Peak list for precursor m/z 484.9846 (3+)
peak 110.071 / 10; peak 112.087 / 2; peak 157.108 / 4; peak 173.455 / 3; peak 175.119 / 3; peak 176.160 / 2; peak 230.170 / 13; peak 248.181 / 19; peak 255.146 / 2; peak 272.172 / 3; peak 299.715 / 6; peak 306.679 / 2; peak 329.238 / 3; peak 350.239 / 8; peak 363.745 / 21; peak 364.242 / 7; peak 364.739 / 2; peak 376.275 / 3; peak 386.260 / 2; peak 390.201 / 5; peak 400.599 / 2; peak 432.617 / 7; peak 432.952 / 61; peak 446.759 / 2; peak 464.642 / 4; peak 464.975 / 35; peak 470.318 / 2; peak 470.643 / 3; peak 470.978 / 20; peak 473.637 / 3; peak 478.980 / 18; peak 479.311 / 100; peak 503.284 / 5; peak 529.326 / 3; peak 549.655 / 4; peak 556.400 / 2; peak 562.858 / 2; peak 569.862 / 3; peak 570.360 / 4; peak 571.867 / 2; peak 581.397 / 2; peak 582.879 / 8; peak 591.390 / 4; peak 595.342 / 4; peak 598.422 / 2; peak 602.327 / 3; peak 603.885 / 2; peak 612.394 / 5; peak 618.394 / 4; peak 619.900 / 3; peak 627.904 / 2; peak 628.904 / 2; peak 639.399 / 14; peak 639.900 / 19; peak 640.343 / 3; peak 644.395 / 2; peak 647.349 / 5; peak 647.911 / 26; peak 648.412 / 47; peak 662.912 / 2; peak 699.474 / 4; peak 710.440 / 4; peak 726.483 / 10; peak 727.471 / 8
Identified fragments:
ion	m/z
y1 +R	175.119
y2 +P	272.172
y4 +PK(tmt)	726.483
y4^2+	363.745
y7^2+ +IRE	562.858
b1 +(tmt)-V	329.238
b3 +IR	598.422
b3^2+	299.715
b4 +E	727.471
b6^2+ +PK(tmt)	591.390
y1-18	157.108
y2-17	255.146
b3-17	581.397
b4-17	710.440
b6-17^2+	582.879
a4	699.474
p-18^3+	478.980
p-17^3+	479.311
R-17 immonium	112.087
intact tag	230.170
Assignment: (tmt)-VIREPK(tmt)PR
Reliability: 95%
Calculated monoisotopic mass: 1451.9342 Da; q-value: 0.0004; Protein match: Fatty acid synthase (FASN, P49327); Location: 701-708; Protein's organism: Homo sapiens; Observed mass: 1451.932 Da

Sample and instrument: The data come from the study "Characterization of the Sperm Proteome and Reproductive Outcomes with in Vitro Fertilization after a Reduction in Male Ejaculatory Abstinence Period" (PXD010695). The biological source of the sample is Homo sapiens. Recorded for this sample: material: sperm from semen; clinical group: normal. Proteolysis was carried out with trypsin. MS instrument: Orbitrap Fusion | fragmentation: HCD.